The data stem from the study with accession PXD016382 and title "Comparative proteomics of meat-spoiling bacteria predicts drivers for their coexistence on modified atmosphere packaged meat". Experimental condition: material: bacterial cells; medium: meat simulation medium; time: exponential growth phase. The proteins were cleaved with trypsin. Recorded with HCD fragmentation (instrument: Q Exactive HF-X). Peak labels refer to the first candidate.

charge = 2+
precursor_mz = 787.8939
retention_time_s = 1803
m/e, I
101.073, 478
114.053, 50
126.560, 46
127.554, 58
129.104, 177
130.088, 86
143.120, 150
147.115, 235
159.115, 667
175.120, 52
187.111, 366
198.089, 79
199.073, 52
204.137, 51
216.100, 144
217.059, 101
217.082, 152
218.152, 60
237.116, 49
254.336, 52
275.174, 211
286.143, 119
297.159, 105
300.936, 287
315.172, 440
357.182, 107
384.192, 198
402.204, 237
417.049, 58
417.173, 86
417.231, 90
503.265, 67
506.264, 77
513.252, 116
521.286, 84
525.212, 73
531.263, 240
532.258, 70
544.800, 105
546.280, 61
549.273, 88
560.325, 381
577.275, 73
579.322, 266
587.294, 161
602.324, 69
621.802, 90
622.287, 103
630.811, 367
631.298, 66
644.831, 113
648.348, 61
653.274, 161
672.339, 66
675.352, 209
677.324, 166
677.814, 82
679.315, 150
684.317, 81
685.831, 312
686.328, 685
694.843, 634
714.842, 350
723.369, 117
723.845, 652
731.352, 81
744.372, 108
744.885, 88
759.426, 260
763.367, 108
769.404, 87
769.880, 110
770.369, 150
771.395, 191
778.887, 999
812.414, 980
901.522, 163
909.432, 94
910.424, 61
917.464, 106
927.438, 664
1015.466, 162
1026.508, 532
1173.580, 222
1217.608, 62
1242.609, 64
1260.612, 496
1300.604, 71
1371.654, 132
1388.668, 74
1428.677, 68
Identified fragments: y1+ 147.115, y2+ 218.152, y3+ 275.174, y5+ 560.325, y6+ 675.352, y7+ 812.414, y8+ 927.438, y9+ 1026.508, y10+ 1173.580, y10++ 587.294, y11+ 1260.612, y11++ 630.811, y12+ 1388.668, y12++ 694.843, y13++ 744.372, b2+ 187.111, b3+ 315.172, b4+ 402.204, b5+ 549.273, b6+ 648.348, b7+ 763.367, b9+ 1015.466, b11+ 1300.604, b12++ 679.315, b13+ 1428.677, b13++ 714.842, y1-H2O+ 129.104, y1-NH3+ 130.088, y8-H2O+ 909.432, y8-NH3+ 910.424, y11-H2O+ 1242.609, y11-H2O++ 621.802, y11-NH3++ 622.287, y12-NH3+ 1371.654, y12-H2O++ 685.831, y12-NH3++ 686.328, b3-H2O+ 297.159, b4-H2O+ 384.192, b5-H2O+ 531.263, b10-H2O++ 577.275, a2+ 159.115, precursor-H2O++ 778.887, QS-H2O internal 198.089, QS internal 216.100, imm. Q 101.073
Matches:
1. SVQSFVDHDREGAK | near certain
Mods: none
Mass error: +15.7 ppm
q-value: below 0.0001
Residues the ladder does not order: R10-E11